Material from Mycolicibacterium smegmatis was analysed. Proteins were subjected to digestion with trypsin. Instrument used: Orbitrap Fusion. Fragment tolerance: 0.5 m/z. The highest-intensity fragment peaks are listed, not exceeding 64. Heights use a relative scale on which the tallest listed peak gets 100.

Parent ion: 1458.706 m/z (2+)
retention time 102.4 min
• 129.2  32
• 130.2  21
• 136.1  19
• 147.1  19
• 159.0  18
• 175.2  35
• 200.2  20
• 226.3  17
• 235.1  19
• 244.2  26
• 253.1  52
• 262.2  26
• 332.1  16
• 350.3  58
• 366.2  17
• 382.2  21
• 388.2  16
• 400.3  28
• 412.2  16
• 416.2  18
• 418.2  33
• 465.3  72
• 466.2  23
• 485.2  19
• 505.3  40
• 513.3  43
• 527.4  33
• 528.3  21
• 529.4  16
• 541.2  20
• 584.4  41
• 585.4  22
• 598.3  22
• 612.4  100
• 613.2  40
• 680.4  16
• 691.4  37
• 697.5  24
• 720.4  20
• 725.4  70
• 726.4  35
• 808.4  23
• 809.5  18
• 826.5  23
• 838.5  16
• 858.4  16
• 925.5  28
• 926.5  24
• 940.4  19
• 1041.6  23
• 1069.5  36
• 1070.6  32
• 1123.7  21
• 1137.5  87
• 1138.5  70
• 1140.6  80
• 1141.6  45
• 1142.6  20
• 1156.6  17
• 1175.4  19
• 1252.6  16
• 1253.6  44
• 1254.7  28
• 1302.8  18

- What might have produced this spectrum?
  VLHDFITNEALPGTGVDPDSFWSGVDK [99%]

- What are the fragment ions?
  612.4  b5
1137.5  y10
1140.6  b10
465.3  b4
725.4  b6
1138.5  y10 isotope
350.3  b3
1141.6  b10 isotope
1253.6  b11
584.4  a5
505.3  y5
613.2  b5 isotope
691.4  y6
1069.5  b9
726.4  b6 isotope
418.2  y4
129.2  y1-H2O
1254.7  b11 isotope
925.5  y8
400.3  y4-H2O
262.2  y2
244.2  y2-H2O
697.5  a6
1041.6  a9
808.4  b7-H2O
466.2  b4 isotope
826.5  b7
1123.7  b10-NH3
147.1  y1
940.4  b8
159.0  W immonium
1252.6  y11
838.5  y7
332.1  b3-H2O

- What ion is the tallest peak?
  Identity of m/z 612.4: b5 - the first 5 residues (VLHDF), charge 1+.